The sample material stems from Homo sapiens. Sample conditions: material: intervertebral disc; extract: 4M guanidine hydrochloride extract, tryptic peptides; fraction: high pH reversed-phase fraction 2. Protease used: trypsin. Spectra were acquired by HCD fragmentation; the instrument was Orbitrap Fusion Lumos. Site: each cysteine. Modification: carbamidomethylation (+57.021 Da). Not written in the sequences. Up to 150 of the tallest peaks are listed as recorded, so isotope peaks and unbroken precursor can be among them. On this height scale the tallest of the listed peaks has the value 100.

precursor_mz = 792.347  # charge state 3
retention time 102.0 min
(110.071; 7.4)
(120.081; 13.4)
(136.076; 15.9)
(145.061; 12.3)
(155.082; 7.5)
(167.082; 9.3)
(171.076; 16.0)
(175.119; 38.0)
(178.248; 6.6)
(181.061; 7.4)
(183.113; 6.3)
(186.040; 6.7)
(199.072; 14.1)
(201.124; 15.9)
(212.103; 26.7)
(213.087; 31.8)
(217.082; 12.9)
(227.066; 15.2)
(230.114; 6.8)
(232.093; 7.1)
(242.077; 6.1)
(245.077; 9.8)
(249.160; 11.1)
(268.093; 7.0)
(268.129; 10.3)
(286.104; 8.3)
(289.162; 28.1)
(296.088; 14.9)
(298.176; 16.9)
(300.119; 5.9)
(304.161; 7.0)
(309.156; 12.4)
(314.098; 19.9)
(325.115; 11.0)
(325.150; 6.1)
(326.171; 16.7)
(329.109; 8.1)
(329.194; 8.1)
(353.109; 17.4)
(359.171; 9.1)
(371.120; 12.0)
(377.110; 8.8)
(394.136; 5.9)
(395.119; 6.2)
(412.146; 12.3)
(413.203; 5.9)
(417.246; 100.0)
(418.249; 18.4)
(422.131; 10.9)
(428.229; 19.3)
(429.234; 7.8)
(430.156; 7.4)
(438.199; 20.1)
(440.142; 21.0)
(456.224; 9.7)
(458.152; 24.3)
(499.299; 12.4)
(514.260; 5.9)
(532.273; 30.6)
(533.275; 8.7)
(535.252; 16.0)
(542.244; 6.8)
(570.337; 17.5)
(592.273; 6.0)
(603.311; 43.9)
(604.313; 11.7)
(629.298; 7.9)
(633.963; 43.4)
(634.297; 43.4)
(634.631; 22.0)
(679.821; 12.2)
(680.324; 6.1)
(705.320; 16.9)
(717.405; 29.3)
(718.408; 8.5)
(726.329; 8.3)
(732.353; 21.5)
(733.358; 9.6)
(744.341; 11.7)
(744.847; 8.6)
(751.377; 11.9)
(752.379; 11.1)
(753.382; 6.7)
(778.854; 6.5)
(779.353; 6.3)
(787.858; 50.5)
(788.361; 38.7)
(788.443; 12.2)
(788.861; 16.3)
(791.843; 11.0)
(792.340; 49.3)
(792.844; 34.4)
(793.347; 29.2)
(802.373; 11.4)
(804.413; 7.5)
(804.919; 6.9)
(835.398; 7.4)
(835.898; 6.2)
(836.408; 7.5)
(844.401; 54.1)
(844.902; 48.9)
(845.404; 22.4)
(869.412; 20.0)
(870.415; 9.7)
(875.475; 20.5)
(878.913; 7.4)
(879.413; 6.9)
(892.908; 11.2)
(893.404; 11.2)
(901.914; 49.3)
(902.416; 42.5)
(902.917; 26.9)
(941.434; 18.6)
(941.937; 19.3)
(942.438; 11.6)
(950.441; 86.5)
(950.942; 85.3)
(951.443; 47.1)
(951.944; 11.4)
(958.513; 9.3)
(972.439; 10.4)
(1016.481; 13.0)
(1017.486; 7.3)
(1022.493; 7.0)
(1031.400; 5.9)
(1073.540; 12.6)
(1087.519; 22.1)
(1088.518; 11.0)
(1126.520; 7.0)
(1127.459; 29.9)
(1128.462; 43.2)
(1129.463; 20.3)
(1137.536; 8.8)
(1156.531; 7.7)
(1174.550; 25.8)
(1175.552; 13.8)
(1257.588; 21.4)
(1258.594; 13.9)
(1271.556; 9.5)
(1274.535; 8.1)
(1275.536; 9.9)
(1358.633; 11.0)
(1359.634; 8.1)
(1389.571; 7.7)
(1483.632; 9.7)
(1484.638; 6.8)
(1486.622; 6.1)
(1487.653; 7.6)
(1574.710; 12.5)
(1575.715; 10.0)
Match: EDSGSPDLSETTSAFHEAN(-nh3)LER (prob. 0.65); else something else (prob. 0.35)
Measured neutral mass: 2374.019 Da
Fragment assignments: 417.246 y3, 950.441 y17^2, 950.942 y17^2+i, 844.401 y15^2, 787.858 y14^2, 901.914 y16^2, 844.902 y15^2+i, 951.443 y17^2+2i, 902.416 y16^2+i, 788.361 y14^2+i, 175.119 y1, 902.917 y16^2+2i, 458.152 b5-18, 845.404 y15^2+2i, 1257.588 y11, 314.098 b3-18, 941.937 y17-18^2+i, 941.434 y17-18^2, 418.249 y3+i, 326.171 internal PDL, 788.861 y14^2+2i, 535.252 y9^2, 227.066 b2-18, 1258.594 y11+i, 120.081 Imm-F, 217.082 a2, 1574.710 y14, 679.821 y12^2, 371.120 b4-18, 744.341 y13^2, 942.438 y17-18^2+2i, 951.944 y17^2+3i, 892.908 y16-18^2, 893.404 y16-18^2+i, 1358.633 y12, 1575.715 y14+i, 245.077 b2, 744.847 y13^2+i, 1359.634 y12+i, 629.298 y11^2, 1156.531 y10, 110.071 Imm-H, 835.398 y15-18^2, 232.093 internal SGS, 304.161 y2, 542.244 internal PDLSE, 778.854 y14-18^2, 779.353 y14-18^2+i, 835.898 y15-18^2+i, 680.324 y12^2+i, 413.203 internal SPDL, 514.260 y4, 300.119 internal SPD